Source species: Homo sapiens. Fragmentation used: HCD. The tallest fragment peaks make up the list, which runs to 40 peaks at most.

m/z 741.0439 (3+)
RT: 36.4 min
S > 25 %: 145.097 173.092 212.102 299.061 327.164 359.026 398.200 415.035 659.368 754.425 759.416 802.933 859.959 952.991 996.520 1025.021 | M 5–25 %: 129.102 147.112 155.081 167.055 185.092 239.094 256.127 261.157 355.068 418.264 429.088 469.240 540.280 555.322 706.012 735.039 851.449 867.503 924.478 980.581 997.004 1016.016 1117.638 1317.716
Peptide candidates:
1. ATGSGENSTVAEHLIAQHSAIK [very strong, 99%]
Modified residues: none; Elemental formula: C93H153N29O34; Theoretical neutral mass: 2220.1135 Da; Protein match: COP9 signalosome complex subunit 6 (COPS6, Q7L5N1); Position in protein: 208-229; Organism: Homo sapiens; Neutral mass: 2220.110 Da
Peak identities:
147.112  y1
418.264  y4
555.322  y5
754.425  y7
867.503  y8
980.581  y9
1117.638  y10
1317.716  y12
659.368  y12++
759.416  y14++
802.933  y15++
859.959  y16++
924.478  y17++
952.991  y18++
996.520  y19++
1025.021  y20++
173.092  b2
129.102  y1-H2O
851.449  y16-NH3++
1016.016  y20-H2O++
155.081  b2-H2O
212.102  b3-H2O
145.097  a2
735.039  parent-H2O+++